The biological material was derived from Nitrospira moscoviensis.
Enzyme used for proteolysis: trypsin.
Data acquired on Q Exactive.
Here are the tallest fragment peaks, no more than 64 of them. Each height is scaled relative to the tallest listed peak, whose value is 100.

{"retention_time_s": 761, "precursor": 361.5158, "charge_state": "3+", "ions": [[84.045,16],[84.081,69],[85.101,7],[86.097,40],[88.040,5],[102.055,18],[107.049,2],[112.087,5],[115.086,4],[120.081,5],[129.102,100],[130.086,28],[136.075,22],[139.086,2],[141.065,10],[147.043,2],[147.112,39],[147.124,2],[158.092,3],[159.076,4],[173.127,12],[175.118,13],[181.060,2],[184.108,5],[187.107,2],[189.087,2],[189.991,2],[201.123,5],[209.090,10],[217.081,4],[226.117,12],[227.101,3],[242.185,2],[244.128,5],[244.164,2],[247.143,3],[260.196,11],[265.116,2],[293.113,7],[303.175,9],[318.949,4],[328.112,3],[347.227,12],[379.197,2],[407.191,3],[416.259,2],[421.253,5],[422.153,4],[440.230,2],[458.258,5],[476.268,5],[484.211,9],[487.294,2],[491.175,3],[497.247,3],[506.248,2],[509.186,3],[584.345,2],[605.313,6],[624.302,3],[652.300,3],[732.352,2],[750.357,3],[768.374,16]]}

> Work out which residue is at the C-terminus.
Lysine (K).

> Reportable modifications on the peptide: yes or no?
Nope.

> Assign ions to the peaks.
| m/z | ion |
|---|---|
| 147.112 | y1+ |
| 260.196 | y2+ |
| 347.227 | y3+ |
| 476.268 | y4+ |
| 605.313 | y5+ |
| 768.374 | y6+ |
| 506.248 | y8++ |
| 129.102 | y1-H2O+ |
| 130.086 | y1-NH3+ |
| 242.185 | y2-H2O+ |
| 458.258 | y4-H2O+ |
| 750.357 | y6-H2O+ |
| 497.247 | y8-H2O++ |
| 159.076 | a2+ |
| 407.191 | DKY internal |
| 422.153 | YEE internal |
| 509.186 | YEES internal |
| 84.045 | imm(E-H2O) |
| 84.081 | imm(K-NH3) |
| 86.097 | imm(L/I) |
| 88.040 | imm(D) |
| 102.055 | imm(E) |
| 136.075 | imm(Y) |

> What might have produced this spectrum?
ADKYEESLK
How sure: 99%

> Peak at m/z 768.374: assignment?
That peak, m/z 768.374, is y6+: the last 6 residues (YEESLK), charge 1+.

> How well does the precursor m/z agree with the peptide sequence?
From the calculated m/z, 361.5170, an error of -3.3 ppm follows.